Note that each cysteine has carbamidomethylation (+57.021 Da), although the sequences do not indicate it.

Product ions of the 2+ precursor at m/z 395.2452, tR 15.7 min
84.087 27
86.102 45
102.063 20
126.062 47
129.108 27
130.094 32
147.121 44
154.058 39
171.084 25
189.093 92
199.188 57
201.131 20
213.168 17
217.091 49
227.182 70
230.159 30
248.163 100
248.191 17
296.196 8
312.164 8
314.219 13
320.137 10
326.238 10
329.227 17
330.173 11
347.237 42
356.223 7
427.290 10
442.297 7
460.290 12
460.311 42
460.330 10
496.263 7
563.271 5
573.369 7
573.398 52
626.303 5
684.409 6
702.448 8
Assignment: SEILVTK
Match confidence: very high
Bonds covered: 5 of 6; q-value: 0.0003; Organism: Helicobacter pylori; Residues the ladder does not order: T6-K7
Peak labels:
y(2) 248.16
y(3) 347.24
y(4) 460.31
y(5) 573.40
y(6) 702.45
b(2) 217.09
b(3) 330.17
y(2)-H2O 230.16
y(3)-H2O 329.23
y(4)-H2O 442.30
y(6)-H2O 684.41
b(3)-H2O 312.16
a(2) 189.09
internal EIL 356.22
internal ILVT 427.29

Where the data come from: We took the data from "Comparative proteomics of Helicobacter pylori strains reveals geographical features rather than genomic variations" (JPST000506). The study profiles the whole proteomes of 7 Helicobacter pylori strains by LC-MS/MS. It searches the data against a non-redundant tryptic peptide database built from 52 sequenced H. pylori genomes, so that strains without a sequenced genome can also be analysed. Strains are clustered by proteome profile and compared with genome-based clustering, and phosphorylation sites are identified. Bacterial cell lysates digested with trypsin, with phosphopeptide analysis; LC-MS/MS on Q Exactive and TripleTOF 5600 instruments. Experimental condition: organism: Helicobacter pylori. Proteins were cut into peptides with trypsin.